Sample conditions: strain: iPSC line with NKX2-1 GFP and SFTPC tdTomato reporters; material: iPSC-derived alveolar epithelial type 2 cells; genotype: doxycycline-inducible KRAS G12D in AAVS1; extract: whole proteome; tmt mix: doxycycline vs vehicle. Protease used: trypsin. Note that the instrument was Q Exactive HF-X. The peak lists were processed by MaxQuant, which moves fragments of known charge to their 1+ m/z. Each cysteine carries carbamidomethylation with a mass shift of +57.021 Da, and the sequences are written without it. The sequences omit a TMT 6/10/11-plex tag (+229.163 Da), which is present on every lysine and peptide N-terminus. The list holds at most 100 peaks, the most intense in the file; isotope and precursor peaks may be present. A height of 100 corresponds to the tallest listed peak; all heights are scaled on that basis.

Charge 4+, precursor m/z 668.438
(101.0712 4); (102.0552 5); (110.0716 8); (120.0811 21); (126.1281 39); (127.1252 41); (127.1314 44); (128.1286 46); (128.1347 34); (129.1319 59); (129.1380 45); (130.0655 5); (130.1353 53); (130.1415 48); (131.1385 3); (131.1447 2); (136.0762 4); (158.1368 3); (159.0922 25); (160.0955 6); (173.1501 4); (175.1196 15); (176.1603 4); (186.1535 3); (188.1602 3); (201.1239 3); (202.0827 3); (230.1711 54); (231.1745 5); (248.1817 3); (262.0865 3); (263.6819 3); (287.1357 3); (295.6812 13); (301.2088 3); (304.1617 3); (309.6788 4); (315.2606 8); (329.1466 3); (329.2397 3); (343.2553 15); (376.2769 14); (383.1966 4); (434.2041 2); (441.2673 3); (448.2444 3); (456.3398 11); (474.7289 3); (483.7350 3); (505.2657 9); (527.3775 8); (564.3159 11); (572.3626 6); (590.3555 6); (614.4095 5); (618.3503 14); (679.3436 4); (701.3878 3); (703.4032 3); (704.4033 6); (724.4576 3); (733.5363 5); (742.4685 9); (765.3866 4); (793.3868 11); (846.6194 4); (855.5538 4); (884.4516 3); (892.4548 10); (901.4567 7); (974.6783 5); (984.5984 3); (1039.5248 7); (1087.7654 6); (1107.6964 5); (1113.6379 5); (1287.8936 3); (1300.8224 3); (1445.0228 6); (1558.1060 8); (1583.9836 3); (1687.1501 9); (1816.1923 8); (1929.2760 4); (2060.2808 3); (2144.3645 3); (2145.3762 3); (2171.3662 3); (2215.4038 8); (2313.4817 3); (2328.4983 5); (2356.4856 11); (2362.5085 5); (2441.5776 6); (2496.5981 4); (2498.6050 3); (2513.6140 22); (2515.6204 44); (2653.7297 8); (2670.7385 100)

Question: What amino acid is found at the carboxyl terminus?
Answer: Lysine, symbol K.

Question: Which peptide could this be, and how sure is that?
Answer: LLASQLEEIKLQIKK, very strong

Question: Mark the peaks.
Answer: 101.0712 -> Imm-Q, 102.0552 -> Imm-E, 126.1281 -> reporter ion, 127.1252 -> reporter ion, 127.1314 -> reporter ion, 128.1286 -> reporter ion, 128.1347 -> reporter ion, 129.1319 -> reporter ion, 129.1380 -> reporter ion, 130.1353 -> reporter ion, 130.1415 -> reporter ion, 131.1385 -> reporter ion, 131.1447 -> reporter ion, 230.1711 -> cleaved tag, 231.1745 -> cleaved tag M+1, 287.1357 -> int ASQ, 315.2606 -> a1, 343.2553 -> b1, 376.2769 -> y1, 456.3398 -> b2, 527.3775 -> b3, 614.4095 -> b4, 724.4576 -> b5-H2O, 733.5363 -> y2, 742.4685 -> b5, 846.6194 -> y3, 855.5538 -> b6, 974.6783 -> y4, 984.5984 -> b7, 1087.7654 -> y5, 1113.6379 -> b8, 1445.0228 -> y6, 1558.1060 -> y7, 1583.9836 -> b10, 1687.1501 -> y8, 1816.1923 -> y9, 1929.2760 -> y10, 2144.3645 -> y12, 2145.3762 -> y12 M+1, 2215.4038 -> y13, 2328.4983 -> y14, 2670.7385 -> prec